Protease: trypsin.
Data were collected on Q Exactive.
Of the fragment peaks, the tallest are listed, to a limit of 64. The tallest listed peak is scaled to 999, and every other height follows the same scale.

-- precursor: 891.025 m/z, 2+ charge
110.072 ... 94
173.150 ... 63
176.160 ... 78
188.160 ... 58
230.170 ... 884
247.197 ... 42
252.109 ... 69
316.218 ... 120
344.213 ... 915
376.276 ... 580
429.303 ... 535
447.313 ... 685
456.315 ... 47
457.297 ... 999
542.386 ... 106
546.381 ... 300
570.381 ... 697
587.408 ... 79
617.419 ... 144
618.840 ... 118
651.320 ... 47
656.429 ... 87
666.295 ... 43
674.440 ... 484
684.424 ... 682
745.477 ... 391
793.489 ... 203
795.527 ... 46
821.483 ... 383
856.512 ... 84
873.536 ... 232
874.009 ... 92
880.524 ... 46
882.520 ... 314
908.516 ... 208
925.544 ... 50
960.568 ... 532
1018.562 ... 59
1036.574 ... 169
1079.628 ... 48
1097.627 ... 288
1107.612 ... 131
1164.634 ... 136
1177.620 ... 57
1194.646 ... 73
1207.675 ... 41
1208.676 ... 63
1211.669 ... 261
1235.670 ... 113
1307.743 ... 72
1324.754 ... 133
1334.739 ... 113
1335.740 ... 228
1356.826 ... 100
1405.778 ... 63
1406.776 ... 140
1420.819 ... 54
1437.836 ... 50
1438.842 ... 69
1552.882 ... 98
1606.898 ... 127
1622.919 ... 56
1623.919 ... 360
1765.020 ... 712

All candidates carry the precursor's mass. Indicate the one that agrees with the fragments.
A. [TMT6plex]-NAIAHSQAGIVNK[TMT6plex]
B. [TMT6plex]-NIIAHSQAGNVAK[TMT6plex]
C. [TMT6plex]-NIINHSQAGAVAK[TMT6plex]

Option C, [TMT6plex]-NIINHSQAGAVAK[TMT6plex].

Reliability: 99%
Ion assignments:
110.072 imm. H
230.170 cleaved tag
252.109 int NH
316.218 a1
344.213 b1
376.276 y1
429.303 a2
447.313 y2
457.297 b2
542.386 a3
546.381 y3
570.381 b3
617.419 y4
656.429 a4
674.440 y5
684.424 b4
745.477 y6
793.489 a5
821.483 b5
856.512 y7-NH3
873.536 y7
880.524 a6
882.520 parent-NH3++
908.516 b6
960.568 y8
1018.562 b7-H2O
1036.574 b7
1097.627 y9
1107.612 b8
1164.634 b9
1194.646 y10-NH3
1207.675 a10
1211.669 y10
1235.670 b10
1324.754 y11
1334.739 b11
1405.778 b12
1420.819 y12-NH3
1437.836 y12
1438.842 y12 isotope